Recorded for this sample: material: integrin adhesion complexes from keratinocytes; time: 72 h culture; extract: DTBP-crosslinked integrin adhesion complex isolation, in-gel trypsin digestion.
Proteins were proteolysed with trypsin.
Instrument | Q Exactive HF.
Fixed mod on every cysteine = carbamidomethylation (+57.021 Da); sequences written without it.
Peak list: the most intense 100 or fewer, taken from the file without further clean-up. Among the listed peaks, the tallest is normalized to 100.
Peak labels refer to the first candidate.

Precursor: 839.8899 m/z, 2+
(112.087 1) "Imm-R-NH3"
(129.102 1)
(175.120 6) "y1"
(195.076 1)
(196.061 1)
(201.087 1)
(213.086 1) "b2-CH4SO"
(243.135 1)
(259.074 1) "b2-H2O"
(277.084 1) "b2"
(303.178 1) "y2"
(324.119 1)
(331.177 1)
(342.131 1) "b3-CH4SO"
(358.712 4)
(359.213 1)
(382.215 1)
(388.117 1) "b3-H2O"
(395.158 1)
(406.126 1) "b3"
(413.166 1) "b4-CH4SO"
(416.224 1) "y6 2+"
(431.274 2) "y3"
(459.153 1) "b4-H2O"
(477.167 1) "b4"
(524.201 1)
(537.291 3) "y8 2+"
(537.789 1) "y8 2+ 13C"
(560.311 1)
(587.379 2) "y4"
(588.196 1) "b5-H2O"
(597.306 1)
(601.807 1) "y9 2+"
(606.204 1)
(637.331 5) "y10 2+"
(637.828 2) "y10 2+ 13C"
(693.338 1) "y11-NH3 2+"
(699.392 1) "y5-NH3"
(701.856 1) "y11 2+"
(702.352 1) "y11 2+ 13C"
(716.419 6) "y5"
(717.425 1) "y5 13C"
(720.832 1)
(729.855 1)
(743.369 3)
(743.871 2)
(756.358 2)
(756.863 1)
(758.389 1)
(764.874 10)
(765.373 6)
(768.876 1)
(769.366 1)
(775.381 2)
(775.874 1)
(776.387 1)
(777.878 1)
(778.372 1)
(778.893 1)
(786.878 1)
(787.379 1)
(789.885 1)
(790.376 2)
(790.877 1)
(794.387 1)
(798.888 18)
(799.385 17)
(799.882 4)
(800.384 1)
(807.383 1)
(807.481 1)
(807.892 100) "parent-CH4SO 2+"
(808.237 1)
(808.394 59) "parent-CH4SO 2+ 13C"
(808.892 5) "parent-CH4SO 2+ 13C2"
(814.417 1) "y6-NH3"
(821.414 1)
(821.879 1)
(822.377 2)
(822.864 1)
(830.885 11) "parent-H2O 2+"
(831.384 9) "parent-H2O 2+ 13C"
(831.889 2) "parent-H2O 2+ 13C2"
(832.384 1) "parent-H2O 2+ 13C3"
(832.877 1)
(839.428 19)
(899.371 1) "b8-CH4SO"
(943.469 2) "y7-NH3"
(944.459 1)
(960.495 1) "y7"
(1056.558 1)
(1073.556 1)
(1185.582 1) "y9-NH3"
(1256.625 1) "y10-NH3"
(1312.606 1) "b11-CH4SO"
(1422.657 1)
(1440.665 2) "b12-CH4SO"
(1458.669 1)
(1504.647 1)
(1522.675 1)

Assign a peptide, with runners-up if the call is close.
EM(ox)EAELEDERKQR
Conf.: high, 99%
Alternatives: none

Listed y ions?
y1, y2, y3, y4, y5, y6, y7, y8, y9, y10 and y11.

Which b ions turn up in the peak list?
b2, b3 and b4.

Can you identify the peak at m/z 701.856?
The ion at m/z 701.856 is y11 2+, corresponding to the last 11 residues (EAELEDERKQR), charge 2+.